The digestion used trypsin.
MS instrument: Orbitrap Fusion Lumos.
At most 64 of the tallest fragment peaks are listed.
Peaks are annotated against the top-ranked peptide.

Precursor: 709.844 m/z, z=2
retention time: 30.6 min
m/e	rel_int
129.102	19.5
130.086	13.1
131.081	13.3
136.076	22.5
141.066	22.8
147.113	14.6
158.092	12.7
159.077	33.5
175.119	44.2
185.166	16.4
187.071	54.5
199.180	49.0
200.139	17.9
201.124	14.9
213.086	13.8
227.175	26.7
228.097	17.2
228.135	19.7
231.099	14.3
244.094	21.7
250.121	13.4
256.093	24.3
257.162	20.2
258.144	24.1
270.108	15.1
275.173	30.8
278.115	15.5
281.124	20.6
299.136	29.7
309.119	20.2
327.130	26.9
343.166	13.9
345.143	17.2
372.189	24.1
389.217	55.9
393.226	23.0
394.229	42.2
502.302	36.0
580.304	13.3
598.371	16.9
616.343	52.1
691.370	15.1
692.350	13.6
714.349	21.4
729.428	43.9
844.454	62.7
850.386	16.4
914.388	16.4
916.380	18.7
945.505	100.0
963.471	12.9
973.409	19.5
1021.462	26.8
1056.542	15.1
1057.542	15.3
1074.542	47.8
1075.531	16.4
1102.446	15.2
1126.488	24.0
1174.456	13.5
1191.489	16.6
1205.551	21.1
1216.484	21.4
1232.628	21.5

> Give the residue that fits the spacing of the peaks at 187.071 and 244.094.
Observed 57.023, residue mass 57.021, matched to glycine (G).

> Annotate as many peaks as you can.
129.102 = y1-H2O, 130.086 = y1-NH3, 147.113 = y1, 159.077 = a2, 187.071 = b2, 200.139 = int LN-CO, 213.086 = int TE-H2O, 228.135 = int LN, 231.099 = int TE, 244.094 = b3, 257.162 = y2-H2O, 258.144 = y2-NH3, 275.173 = y2, 327.130 = b4-H2O, 343.166 = int DLN, 345.143 = b4, 372.189 = y3-NH3, 389.217 = y3, 502.302 = y4, 616.343 = y5, 729.428 = y6, 844.454 = y7, 945.505 = y8, 1056.542 = y9-H2O, 1057.542 = y9-H2O M+1, 1074.542 = y9, 1232.628 = y11

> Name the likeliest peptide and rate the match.
ADGTETDLNLNQK - 0.99

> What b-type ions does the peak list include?
b2, b3 and b4.